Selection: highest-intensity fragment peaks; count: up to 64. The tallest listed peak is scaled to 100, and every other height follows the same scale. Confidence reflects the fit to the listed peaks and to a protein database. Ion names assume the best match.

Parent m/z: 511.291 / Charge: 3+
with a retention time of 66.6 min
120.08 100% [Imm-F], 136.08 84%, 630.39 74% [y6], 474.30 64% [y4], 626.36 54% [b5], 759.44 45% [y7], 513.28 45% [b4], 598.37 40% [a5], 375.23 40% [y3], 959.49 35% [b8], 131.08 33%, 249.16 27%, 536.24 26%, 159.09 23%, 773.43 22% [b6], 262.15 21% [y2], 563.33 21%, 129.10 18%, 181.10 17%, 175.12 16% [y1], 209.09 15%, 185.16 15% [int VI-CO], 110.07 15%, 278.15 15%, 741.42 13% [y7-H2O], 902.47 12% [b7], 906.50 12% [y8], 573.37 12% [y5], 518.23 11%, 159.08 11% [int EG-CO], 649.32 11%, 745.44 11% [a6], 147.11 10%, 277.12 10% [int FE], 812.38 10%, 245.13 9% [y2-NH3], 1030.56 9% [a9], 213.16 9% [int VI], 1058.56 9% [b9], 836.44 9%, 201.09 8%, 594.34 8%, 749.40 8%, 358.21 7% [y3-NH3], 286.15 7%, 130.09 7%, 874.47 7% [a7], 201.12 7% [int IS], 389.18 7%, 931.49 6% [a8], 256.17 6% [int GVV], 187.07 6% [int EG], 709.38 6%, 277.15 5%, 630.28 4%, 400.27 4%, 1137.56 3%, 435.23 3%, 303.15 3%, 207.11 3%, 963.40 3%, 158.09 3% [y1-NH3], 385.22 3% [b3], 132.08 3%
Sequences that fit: {"ERVQIFEGVVISR": 0.99}
Mods: none
Formula: C68H114N20O20
Bonds covered: 10 of 12
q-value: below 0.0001
Taxon: Streptococcus mutans
Order taken from the database: E1-V3

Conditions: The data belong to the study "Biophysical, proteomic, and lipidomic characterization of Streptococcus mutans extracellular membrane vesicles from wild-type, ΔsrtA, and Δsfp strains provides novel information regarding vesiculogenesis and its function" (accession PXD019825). Sample species: Streptococcus mutans serotype C. Experimental condition: material: cytoplasmic membrane; medium: Terleckyj defined medium; genotype: sfp deletion. The peptides result from digestion with trypsin. Instrument for these spectra: Q Exactive HF.